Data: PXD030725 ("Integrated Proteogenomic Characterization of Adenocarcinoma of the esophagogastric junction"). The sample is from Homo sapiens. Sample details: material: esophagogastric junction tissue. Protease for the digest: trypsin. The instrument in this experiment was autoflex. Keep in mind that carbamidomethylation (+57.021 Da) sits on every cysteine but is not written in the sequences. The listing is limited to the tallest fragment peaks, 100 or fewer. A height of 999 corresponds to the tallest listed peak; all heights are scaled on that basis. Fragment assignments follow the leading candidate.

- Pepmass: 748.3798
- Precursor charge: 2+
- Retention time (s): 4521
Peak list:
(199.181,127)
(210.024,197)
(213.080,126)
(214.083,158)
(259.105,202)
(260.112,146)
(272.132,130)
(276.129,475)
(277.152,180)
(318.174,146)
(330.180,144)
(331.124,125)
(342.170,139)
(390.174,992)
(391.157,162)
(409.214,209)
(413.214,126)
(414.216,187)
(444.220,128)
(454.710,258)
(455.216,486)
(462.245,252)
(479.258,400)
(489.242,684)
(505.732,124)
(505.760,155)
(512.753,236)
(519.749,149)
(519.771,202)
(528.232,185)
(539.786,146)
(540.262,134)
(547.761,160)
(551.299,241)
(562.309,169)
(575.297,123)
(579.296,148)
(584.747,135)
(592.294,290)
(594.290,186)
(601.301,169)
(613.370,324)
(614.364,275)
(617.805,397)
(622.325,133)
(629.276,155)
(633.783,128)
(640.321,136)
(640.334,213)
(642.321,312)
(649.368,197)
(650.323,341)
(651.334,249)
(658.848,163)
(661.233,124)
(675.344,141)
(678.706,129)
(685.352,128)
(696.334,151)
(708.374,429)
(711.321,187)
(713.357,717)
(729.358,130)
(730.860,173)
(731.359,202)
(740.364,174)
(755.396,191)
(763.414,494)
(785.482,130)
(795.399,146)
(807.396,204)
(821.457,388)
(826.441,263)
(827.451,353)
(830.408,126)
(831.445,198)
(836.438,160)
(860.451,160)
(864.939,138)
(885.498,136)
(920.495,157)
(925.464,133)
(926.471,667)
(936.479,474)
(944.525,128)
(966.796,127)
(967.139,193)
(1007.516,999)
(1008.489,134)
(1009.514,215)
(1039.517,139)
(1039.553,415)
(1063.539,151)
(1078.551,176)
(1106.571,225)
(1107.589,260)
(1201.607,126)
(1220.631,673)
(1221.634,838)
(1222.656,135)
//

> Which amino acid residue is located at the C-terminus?
Tyrosine (Y)

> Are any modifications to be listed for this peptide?
No modification to report.

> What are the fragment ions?
259.105 = b2-NH3+, 276.129 = b2+, 277.152 = y2-H2O+, 390.174 = b3+, 413.214 = int QNVA, 454.710 = b8-NH3++, 479.258 = int DLHL, 489.242 = b4+, 519.771 = b9++, 592.294 = b10-H2O++, 601.301 = b10++, 708.374 = y5+, 821.457 = y6+, 925.464 = b8+, 936.479 = y7+, 1007.516 = y8+, 1106.571 = y9+, 1201.607 = b10+, 1220.631 = y10+, 1221.634 = y10+ isotope

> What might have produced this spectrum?
- FQNVADLHLYLY, probability 99%

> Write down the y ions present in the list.
y5, y6, y7, y8, y9 and y10.